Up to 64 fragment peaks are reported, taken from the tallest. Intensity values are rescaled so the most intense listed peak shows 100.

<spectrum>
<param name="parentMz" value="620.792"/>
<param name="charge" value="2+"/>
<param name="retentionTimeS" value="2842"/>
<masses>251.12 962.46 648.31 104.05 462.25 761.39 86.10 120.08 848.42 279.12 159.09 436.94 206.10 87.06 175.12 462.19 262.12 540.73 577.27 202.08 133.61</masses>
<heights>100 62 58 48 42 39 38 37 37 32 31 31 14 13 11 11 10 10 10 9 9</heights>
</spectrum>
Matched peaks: 175.12 [y1 +R]; 462.25 [y3 +TW]; 577.27 [y4 +D]; 648.31 [y5 +A]; 761.39 [y6 +I]; 848.42 [y7 +S]; 962.46 [y8 +N]; 279.12 [b2 +MF]; 462.19 [b4-H2O]; 251.12 [a2]; 202.08 [NS internal]; 262.12 [FN internal]; 86.10 [imm. L/I]; 87.06 [imm. N]; 104.05 [imm. M]; 120.08 [imm. F]; 159.09 [imm. W]
Matches:
- MFNSIADTWR 99%
Formula: C55H81N15O16S; Share of listed intensity explained: 90%; Bond coverage: 7 of 9; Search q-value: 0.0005; Protein: Protein FAN isoform X1 (nsmaf.L, A0A1L8FZ18); Protein positions: 421-430; Species: Xenopus laevis; Order not shown by the fragments: M1-F2, T8-W9

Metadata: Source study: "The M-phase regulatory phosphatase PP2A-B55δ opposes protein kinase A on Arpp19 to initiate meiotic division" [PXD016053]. Sample organism: Xenopus laevis. The digesting enzyme was trypsin. The spectra were recorded on Q Exactive Plus.